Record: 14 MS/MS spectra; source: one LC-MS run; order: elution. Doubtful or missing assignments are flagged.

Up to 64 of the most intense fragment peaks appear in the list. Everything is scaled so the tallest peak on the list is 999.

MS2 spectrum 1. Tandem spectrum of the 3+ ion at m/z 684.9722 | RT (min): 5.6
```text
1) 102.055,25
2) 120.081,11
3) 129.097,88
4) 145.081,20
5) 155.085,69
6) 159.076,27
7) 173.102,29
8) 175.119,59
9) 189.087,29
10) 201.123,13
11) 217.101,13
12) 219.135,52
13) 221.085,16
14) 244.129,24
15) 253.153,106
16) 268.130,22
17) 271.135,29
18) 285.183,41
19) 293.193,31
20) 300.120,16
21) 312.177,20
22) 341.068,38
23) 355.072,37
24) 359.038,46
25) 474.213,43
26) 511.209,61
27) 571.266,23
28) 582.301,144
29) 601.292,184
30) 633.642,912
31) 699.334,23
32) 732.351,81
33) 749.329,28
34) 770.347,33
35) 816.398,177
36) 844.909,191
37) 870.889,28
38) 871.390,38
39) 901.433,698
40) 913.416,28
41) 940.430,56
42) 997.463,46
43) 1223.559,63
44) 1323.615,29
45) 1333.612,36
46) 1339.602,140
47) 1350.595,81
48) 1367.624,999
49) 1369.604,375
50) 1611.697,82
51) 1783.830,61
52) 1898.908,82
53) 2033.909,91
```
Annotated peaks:
y1 +R 175.119
y2 +H 312.177
b3 +TAA 244.129
b18 1611.697
Imm-E 102.055
Best candidate: TAAPNDISPGGAANGDSDEHR selected as M+1
Confidence in the match: 0.55

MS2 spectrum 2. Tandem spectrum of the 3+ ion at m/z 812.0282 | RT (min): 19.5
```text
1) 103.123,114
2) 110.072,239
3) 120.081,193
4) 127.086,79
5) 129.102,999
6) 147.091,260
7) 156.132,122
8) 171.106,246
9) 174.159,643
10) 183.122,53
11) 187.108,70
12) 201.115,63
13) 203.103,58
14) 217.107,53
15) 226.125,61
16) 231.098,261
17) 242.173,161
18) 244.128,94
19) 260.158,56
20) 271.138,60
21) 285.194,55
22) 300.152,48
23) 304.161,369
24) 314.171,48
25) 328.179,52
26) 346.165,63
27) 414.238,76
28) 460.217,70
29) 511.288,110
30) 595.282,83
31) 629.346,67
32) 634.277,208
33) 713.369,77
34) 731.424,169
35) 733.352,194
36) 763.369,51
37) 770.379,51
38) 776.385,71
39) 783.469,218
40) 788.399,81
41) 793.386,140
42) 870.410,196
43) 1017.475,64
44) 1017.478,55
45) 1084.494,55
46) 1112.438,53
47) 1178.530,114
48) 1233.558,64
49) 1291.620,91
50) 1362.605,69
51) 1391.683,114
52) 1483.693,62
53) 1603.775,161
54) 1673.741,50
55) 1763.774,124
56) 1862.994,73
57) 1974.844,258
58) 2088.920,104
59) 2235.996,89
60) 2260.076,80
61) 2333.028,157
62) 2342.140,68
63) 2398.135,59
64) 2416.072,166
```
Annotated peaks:
y2 +ER 304.161
y5 +SQN(deam) 634.277
y6 +V 733.352
y7 +H 870.410
y8 +F 1017.475
y10 +SE 1233.558
y11 +E 1362.605
y14 +HTY 1763.774
y16 +PN 1974.844
y17 +N 2088.920
y18 +F 2235.996
y19 +P 2333.028
b4 460.217
Imm-H 110.072
Imm-F 120.081
Best candidate: TPFNPNHTYESEFHVSQN(deam)ER
Confidence in the match: 0.98
Residues the ladder does not order: P5-N6, H7-Y9, S11-E12, S16-N18, E19-R20

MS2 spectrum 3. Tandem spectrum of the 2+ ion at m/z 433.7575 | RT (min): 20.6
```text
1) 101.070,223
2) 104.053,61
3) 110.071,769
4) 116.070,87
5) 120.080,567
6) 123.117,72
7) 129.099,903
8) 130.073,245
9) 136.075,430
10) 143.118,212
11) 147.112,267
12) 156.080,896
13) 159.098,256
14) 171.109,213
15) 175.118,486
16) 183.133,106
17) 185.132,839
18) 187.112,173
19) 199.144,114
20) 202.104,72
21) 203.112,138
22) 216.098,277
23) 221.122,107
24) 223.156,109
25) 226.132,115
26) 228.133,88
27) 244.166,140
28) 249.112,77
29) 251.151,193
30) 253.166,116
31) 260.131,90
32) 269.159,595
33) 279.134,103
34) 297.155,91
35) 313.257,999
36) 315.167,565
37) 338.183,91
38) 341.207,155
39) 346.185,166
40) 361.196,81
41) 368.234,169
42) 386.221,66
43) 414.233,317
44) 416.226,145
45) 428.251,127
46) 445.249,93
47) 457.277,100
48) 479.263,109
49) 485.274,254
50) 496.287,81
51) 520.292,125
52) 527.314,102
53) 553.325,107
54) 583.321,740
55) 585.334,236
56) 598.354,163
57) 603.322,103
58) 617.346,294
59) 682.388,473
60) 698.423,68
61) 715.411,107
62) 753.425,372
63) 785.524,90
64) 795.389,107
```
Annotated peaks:
y2 +IH 269.159
y3 +V 368.234
y4 +Q 496.287
y5 +S 583.321
y6 +V 682.388
y7 +A 753.425
b2 +LA 185.132
b6 598.354
y2-H2O 251.151
y4-NH3 479.263
VSQ-H2O internal 297.155
VSQ internal 315.167
VSQV internal 414.233
SQVI internal 428.251
Imm-Q 101.070
Imm-H 110.071
Best candidate: LAVSQVIH
Confidence in the match: 0.99
Specificity: one end was not made by the enzyme; Residues the ladder does not order: I7-H8

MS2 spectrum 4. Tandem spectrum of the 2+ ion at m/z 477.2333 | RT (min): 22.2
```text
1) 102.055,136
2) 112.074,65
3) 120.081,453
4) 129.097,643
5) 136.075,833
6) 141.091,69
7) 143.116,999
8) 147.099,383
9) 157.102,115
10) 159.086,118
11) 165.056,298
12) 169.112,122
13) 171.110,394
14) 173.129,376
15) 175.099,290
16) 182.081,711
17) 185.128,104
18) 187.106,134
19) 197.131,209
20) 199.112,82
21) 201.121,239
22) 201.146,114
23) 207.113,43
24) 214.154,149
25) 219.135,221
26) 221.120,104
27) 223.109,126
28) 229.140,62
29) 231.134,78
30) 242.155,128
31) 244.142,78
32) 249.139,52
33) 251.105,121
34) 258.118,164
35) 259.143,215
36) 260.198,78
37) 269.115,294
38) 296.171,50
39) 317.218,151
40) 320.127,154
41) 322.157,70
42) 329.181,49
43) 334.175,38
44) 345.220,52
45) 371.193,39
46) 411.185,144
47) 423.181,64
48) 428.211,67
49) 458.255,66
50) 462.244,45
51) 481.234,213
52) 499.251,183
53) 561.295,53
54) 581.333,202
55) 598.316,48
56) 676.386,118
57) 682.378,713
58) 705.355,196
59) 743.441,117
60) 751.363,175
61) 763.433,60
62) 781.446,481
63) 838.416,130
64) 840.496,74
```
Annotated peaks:
y1 +Y 182.081
y2 +S 269.115
b2 +AL 185.128
b4 +QD 428.211
b5 +A 499.251
b6 +V 598.316
y2-H2O 251.105
b4-NH3 411.185
b5-H2O 481.234
Imm-Y 136.075
Best candidate: ALQDAVSSY
Confidence in the match: 0.99
Specificity: one end was not made by the enzyme; Residues the ladder does not order: A1-L2, Q3-D4

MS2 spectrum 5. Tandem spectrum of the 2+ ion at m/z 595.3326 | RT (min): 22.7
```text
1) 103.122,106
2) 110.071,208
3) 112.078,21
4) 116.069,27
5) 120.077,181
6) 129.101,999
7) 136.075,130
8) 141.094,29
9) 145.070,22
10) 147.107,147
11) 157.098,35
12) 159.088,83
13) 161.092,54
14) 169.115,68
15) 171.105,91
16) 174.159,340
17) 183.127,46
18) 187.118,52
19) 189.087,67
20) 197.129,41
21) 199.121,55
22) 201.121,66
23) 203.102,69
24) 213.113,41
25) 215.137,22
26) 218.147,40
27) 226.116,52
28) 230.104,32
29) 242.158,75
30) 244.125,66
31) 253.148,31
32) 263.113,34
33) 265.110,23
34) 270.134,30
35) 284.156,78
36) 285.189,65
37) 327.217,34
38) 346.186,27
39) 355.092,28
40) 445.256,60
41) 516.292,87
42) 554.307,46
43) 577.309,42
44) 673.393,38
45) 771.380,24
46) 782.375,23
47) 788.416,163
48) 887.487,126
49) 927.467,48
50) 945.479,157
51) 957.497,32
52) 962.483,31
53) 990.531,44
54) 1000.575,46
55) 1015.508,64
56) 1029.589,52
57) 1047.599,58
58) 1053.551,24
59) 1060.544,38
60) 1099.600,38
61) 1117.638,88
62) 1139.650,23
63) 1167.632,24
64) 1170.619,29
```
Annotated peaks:
y6 673.393
y7 +D 788.416
y8 +V 887.487
y9 +L 1000.575
b2 +TS 189.087
y7-NH3 771.380
b3-H2O 284.156
a2 161.092
Best candidate: TSLVDNEAVLK selected as M+1
Confidence in the match: 0.75

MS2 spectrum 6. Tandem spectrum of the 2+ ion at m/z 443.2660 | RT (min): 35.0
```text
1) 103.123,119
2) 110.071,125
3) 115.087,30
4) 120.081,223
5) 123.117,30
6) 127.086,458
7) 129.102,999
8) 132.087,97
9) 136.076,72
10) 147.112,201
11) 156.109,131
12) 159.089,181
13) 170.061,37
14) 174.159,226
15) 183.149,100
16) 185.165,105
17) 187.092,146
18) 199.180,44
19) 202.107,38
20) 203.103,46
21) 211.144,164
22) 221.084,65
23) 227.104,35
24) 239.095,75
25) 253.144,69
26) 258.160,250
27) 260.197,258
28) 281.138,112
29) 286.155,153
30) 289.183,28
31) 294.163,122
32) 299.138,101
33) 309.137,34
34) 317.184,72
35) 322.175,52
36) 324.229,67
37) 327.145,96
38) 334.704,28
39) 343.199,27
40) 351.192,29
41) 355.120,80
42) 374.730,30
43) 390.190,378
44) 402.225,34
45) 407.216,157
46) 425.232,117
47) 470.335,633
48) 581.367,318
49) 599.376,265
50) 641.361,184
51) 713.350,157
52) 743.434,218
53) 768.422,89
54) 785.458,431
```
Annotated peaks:
y1 +K 147.112
y2 +I 260.197
y4 +PI 470.335
y5 +E 599.376
y6 +W 785.458
b2 +VW 286.155
y1-H2O 129.102
y5-H2O 581.367
a2 258.160
PII internal 324.229
Imm-W 159.089
Best candidate: VWEPIIK selected as M+1
Confidence in the match: 0.99
Residues the ladder does not order: P4-I5

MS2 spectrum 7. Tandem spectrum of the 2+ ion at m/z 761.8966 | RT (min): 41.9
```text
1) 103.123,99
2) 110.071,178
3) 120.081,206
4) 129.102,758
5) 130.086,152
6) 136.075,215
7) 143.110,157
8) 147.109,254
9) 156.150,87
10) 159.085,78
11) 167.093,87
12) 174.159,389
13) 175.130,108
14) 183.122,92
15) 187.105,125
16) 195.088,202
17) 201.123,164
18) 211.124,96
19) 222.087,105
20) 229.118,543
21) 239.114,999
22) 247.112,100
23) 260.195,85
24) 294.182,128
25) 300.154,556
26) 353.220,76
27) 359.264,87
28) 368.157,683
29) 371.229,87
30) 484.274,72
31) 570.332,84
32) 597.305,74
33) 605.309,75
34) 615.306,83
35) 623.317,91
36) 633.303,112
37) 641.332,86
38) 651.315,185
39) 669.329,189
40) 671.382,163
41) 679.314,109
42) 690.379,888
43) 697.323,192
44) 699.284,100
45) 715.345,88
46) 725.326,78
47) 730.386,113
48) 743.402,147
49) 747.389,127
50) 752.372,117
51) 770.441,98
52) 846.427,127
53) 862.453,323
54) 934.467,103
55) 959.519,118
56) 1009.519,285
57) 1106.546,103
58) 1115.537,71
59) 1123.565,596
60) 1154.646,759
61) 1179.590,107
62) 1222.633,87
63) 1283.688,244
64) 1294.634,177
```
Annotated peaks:
y2 +FK 294.182
y4 +YL 570.332
y5 +T 671.382
y6 +V 770.441
y10 1154.646
y11 +E 1283.688
b2 +TH 239.114
b3 +E 368.157
b10 1115.537
y1-H2O 129.102
y1-NH3 130.086
b9-H2O 934.467
PSTVV internal 484.274
Imm-H 110.071
Imm-F 120.081
Imm-Y 136.075
Best candidate: THEPSTVVTYLFK selected as M+1
Confidence in the match: 0.90
Competing matches: IDAVNFDDSSVVIK selected as M+1 (prob. 0.05)
Residues the ladder does not order: T1-H2, P4-V7, F12-K13

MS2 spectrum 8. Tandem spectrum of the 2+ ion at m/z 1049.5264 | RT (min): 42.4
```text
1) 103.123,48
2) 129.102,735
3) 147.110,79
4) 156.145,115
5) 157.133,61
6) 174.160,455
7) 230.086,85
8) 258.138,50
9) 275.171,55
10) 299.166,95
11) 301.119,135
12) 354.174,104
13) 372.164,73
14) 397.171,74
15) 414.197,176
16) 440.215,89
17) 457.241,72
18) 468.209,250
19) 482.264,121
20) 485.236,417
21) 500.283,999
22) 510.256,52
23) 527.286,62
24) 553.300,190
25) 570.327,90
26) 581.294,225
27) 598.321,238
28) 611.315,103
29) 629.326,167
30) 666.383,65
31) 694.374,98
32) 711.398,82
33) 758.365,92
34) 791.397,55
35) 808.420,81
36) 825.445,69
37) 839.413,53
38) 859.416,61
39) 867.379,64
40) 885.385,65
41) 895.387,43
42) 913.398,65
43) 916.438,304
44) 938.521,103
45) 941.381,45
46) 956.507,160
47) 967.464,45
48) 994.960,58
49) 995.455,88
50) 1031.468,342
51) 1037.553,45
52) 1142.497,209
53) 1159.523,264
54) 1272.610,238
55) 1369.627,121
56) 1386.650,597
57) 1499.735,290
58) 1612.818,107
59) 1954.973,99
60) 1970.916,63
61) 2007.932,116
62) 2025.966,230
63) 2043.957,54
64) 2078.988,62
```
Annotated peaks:
y2 +QK 275.171
y5 +PGA 500.283
y6 +E 629.326
y7 +E 758.365
y8 +T 859.416
y9 +G 916.438
y10 +D 1031.468
y11 +Q 1159.523
y12 +L 1272.610
y13 +N 1386.650
y14 +I 1499.735
y15 +L 1612.818
b4 414.197
b5 +A 485.236
b6 +L 598.321
b7 +I 711.398
b8 +N 825.445
y1-H2O 129.102
y6-H2O 611.315
y11-NH3 1142.497
y13-NH3 1369.627
b4-NH3 397.171
b5-NH3 468.209
b6-NH3 581.294
b7-NH3 694.374
b8-NH3 808.420
a2 157.133
a5 457.241
a6 570.327
Best candidate: ALDNALINLQDGTEEPGAQK selected as M+1
Confidence in the match: 0.99
Residues the ladder does not order: A1-N4, P16-A18, Q19-K20

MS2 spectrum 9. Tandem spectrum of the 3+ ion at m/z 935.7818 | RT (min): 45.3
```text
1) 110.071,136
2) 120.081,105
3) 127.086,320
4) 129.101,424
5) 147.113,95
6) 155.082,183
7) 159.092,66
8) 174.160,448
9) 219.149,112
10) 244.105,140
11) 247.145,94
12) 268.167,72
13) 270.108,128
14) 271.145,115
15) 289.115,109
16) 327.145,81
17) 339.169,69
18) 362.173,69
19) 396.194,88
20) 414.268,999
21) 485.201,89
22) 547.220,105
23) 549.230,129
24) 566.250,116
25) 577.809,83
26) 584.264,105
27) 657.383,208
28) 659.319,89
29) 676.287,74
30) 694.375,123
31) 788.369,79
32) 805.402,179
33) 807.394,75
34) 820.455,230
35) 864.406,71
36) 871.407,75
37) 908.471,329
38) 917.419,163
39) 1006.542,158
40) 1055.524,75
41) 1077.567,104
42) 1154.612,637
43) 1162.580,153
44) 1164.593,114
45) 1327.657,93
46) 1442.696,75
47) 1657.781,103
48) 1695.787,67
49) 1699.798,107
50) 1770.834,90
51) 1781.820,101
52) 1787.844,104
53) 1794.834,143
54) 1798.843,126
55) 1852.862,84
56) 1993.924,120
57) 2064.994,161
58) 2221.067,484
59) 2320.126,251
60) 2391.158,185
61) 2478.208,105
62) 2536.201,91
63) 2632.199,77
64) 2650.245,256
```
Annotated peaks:
y1 +K 147.113
y4 +PGL 414.268
y7 +GSV 657.383
y8 +Y 820.455
y9 +W 1006.542
y10 +A 1077.567
y11 +S 1164.593
y12 +Y 1327.657
y13 +D 1442.696
y15 +SQ 1657.781
y16 +H 1794.834
y18 +AQ 1993.924
y19 +A 2064.994
y21 +GV 2221.067
y22 +V 2320.126
y23 +A 2391.158
y24 +S 2478.208
y26 +N(deam)G 2650.245
b2 +GP 155.082
b3 +N(deam) 270.108
b6 +GSA 485.201
b7 +V 584.264
y1-H2O 129.101
y26-H2O 2632.199
b7-H2O 566.250
b11-H2O 864.406
a2 127.086
PGL internal 268.167
Imm-H 110.071
Imm-W 159.092
Best candidate: GPN(deam)GSAVGVAAQHSQDYSAWYGSVPGLK selected as M+1
Confidence in the match: 0.90
Residues the ladder does not order: G1-P2, G8-V9, A11-Q12, S14-Q15, G22-V24, P25-L27

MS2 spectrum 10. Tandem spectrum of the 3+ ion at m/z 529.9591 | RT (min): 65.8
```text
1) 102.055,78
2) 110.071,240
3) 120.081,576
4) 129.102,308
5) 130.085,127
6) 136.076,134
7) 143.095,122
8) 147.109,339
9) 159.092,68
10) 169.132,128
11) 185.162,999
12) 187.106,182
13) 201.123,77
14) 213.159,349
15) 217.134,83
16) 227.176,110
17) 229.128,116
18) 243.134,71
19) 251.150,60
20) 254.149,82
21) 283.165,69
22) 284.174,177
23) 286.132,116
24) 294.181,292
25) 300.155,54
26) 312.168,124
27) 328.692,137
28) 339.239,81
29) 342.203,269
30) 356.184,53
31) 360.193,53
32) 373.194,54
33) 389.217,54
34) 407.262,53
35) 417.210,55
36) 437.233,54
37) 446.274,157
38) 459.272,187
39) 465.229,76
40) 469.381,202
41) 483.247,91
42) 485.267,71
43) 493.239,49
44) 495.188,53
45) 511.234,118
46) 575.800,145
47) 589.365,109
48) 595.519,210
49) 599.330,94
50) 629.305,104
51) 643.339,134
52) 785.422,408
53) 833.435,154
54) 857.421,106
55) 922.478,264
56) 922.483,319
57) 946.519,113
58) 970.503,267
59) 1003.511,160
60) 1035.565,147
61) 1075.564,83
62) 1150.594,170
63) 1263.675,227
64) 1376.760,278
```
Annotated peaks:
y2 +HK 284.174
y5 +AMI 599.330
y7 +SF 833.435
y8 +L 946.519
y9 +E 1075.564
b3 +IAD 300.155
y1-H2O 129.102
y1-NH3 130.085
Imm-E 102.055
Imm-H 110.071
Imm-F 120.081
Best candidate: IADVLELSFAMIHK selected as M+1
Confidence in the match: 0.90
Residues the ladder does not order: I1-D3, V4-L5, S8-F9, A10-I12, H13-K14

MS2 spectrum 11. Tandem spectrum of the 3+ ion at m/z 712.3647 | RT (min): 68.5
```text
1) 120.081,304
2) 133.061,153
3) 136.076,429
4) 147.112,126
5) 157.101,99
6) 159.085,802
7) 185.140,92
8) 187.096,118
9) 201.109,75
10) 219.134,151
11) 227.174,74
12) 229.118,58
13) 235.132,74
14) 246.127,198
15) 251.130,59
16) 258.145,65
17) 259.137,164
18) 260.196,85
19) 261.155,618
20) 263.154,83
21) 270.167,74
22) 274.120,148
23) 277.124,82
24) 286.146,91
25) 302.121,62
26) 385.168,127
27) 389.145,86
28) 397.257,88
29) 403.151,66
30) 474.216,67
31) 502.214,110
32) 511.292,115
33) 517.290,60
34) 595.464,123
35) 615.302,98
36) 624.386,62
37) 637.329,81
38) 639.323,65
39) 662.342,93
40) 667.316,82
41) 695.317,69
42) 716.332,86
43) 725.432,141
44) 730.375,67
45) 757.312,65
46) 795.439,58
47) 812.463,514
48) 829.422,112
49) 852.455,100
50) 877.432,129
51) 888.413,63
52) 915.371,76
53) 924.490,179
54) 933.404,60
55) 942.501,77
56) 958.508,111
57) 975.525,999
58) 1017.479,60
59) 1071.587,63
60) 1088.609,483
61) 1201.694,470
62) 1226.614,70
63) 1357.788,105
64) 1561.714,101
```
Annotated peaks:
y1 +K 147.112
y2 +I 260.196
y3 +H 397.257
y4 +N 511.292
y5 +L 624.386
y6 +T 725.432
y7 +S 812.463
y8 +Y 975.525
y9 +I 1088.609
y10 +L 1201.694
y12 +GV 1357.788
b9 933.404
y7-NH3 795.439
y8-NH3 958.508
y9-NH3 1071.587
b9-H2O 915.371
LI internal 227.174
TGV internal 258.145
SW internal 274.120
SWD internal 389.145
Imm-Y 136.076
Best candidate: SASWDETGVLIYSTLNHIK selected as M+1
Confidence in the match: 0.99
Residues the ladder does not order: S1-T7, G8-V9

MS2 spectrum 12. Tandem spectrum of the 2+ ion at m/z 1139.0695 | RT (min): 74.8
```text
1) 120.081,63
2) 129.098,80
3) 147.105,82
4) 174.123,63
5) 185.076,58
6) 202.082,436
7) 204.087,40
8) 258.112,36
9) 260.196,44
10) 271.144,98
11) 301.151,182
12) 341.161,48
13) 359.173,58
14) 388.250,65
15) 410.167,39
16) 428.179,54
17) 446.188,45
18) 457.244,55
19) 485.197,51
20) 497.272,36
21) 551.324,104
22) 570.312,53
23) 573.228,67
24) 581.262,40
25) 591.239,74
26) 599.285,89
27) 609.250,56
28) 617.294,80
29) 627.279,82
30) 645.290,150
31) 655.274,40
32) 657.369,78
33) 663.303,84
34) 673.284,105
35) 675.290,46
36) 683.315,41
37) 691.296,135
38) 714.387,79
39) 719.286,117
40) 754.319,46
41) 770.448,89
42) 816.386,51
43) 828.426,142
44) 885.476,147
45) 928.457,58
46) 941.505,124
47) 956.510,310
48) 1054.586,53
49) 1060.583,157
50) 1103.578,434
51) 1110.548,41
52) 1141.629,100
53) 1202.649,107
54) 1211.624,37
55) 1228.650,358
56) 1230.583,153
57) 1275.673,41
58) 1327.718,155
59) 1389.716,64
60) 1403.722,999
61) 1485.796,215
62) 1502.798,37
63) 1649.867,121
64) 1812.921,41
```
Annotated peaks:
y2 +LK 260.196
y3 +Q 388.250
y4 +Y 551.324
y5 +Y 714.387
y6 +N 828.426
y7 +L 941.505
y8 +L 1054.586
y9 +S 1141.629
y10 +S 1228.650
y11 +V 1327.718
y13 +SA 1485.796
y10-NH3 1211.624
b3-H2O 258.112
b5-H2O 446.188
b6-H2O 609.250
Best candidate: SSTTSYYSAVSSLLNYYQLK selected as M+2
Confidence in the match: 0.99
Residues the ladder does not order: S1-Y7, S8-A9, L19-K20

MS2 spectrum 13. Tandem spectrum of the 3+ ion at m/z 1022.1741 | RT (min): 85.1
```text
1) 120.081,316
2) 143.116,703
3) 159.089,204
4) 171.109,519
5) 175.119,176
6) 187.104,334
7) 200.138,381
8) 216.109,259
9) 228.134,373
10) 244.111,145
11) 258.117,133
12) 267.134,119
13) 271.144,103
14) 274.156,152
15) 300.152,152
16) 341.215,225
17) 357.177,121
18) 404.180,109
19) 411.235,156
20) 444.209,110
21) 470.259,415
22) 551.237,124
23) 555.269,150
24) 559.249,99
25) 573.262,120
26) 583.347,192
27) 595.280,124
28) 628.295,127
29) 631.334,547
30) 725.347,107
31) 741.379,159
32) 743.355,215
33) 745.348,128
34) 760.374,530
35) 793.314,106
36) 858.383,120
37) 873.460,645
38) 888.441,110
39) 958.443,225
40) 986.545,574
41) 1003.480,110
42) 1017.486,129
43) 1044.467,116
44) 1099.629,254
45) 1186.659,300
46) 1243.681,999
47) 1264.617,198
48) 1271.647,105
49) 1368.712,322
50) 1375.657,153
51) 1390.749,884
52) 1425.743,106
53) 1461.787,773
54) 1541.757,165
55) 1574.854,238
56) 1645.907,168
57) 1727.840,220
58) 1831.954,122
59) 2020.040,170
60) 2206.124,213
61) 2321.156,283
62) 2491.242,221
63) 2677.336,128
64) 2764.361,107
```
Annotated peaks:
y1 +R 175.119
y5 631.334
y6 +E 760.374
y7 +L 873.460
y8 +L 986.545
y9 +L 1099.629
y10 +S 1186.659
y11 +G 1243.681
y12 +F 1390.749
y13 +A 1461.787
y14 +L 1574.854
y15 +A 1645.907
y17 +GE 1831.954
y19 +ST 2020.040
y20 +W 2206.124
y21 +D 2321.156
y23 +GI 2491.242
y25 +GE 2677.336
y26 +S 2764.361
b3 +AVE 300.152
b5 +SG 444.209
b6 +E 573.262
b8 +GI 743.355
b9 +D 858.383
b10 +W 1044.467
b8-H2O 725.347
a2 143.116
GEGI internal 357.177
Imm-F 120.081
Imm-W 159.089
Best candidate: AVESGEGIDWSTGEALAFGSLLLEGYHVR selected as M+1
Confidence in the match: 0.99
Residues the ladder does not order: A1-E3, G7-I8, S11-T12, G13-E14, G25-V28

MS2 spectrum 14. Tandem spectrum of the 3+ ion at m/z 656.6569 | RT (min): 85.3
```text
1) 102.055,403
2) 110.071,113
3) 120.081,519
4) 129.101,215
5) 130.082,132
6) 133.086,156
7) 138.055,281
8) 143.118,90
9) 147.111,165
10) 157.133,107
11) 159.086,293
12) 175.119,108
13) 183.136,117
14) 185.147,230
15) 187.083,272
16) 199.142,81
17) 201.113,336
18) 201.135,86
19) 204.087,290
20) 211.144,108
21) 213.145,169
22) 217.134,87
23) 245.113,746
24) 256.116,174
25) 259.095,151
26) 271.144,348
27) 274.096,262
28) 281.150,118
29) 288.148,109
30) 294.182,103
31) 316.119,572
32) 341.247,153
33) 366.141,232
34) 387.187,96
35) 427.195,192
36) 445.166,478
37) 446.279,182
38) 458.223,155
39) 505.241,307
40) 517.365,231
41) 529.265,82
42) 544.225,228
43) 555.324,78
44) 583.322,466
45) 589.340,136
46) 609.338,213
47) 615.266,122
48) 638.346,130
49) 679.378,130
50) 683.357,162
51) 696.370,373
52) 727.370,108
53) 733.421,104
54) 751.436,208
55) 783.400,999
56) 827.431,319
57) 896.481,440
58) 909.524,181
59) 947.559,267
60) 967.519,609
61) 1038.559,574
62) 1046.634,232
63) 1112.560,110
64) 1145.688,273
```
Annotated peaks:
y1 +R 175.119
y4 +GTI 446.279
y5 +Y 609.338
y6 +S 696.370
y7 +S 783.400
y8 +L 896.481
y9 +A 967.519
y10 +A 1038.559
b3 +(fo)-SAE 316.119
b5 +EV 544.225
b6 +A 615.266
EVAS internal 387.187
Imm-E 102.055
Best candidate: (fo)-SAEEVASDIAALSSYGTIR
Confidence in the match: 0.85
Residues the ladder does not order: S1-E3, E4-V5, S7-I9, G16-I18

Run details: The sample was digested using trypsin.